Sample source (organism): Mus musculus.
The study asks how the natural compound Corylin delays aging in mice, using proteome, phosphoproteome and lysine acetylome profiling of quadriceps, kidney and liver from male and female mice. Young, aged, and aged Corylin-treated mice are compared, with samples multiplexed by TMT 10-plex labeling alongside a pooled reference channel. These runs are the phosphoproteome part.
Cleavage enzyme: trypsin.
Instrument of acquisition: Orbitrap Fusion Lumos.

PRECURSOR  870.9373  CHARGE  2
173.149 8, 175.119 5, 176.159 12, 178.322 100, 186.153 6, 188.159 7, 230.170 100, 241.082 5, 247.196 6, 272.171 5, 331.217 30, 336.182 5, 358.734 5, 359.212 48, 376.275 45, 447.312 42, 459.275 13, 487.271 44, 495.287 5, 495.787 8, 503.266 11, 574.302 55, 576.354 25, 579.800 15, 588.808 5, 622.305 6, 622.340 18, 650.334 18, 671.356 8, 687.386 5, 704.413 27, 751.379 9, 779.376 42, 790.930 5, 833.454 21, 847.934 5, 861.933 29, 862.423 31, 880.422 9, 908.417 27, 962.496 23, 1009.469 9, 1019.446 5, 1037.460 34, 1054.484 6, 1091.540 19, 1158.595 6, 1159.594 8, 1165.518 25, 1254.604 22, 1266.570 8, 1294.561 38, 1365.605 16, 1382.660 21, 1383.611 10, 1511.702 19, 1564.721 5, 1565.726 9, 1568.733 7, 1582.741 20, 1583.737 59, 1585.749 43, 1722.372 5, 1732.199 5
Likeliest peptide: [TMT6plex]-EQYEEEQEAK[TMT6plex]
Estimated probability: 99%
Modified residues: a TMT 6/10/11-plex tag on the N-terminus and a TMT 6/10/11-plex tag on K10 | Monoisotopic mass: 1739.8620 Da | Mass error: -1.1 ppm | Matched intensity: 62% | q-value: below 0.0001 | Measured neutral mass: 1739.860 Da
Marked peaks: whole tag (230.170) | b1 (359.212) | y1 (376.275) | b2 (487.271) | y2 (447.312) | b4 (779.376) | b8 (1294.561) | b6 (1037.460) | prec-17(2+) (862.423) | a1 (331.217) | prec-18(2+) (861.933) | b5 (908.417) | y4 (704.413) | b7 (1165.518) | y3 (576.354) | y6 (962.496) | y8 (1254.604) | y9 (1382.660) | y5 (833.454) | y7 (1091.540) | a3 (622.340) | b3 (650.334) | b9 (1365.605) | a2 (459.275) | a6 (1009.469) | a4 (751.379) | a5 (880.422) | a8 (1266.570) | y4-17 (687.386) | b6-18 (1019.446)